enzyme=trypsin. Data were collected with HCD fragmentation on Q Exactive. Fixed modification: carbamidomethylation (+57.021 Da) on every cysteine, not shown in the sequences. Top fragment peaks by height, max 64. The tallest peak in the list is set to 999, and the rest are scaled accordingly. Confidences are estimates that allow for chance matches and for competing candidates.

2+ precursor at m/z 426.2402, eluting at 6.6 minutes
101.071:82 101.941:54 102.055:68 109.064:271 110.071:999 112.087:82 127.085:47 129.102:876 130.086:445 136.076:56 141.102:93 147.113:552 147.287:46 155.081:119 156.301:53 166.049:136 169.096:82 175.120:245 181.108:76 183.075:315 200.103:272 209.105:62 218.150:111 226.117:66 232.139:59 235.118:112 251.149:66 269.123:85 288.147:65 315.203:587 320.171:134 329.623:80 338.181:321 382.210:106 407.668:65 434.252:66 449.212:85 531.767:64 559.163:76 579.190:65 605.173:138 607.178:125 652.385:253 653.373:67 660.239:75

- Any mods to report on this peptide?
  No, nothing to report.

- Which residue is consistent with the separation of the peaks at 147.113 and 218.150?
  The separation is 71.037, consistent with alanine (A) at residue mass 71.037.

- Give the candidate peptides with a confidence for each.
  AQSIHPAK
Chance of being right: 0.90

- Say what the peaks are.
  101.071 [imm(Q)] | 110.071 [imm(H)] | 129.102 [y(1)-H2O] | 130.086 [y(1)-NH3] | 141.102 [int. PA-CO] | 147.113 [y(1)] | 169.096 [int. PA] | 183.075 [b(2)-NH3] | 200.103 [b(2)] | 218.150 [y(2)] | 235.118 [int. HP] | 251.149 [int. IH] | 269.123 [b(3)-H2O] | 315.203 [y(3)] | 320.171 [int. SIH-H2O] | 338.181 [int. SIH] | 382.210 [b(4)-H2O] | 434.252 [y(4)-H2O]

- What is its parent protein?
  Tuberin (TSC2, P49815), residues 431 to 438.

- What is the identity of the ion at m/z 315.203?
  At m/z 315.203 the ion is y(3), which denotes the last 3 residues (PAK), charge 1+.

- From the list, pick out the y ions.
  y1, y2 and y3.

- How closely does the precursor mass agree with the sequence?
  Error in ppm: -0.3 (calculated m/z 426.2403).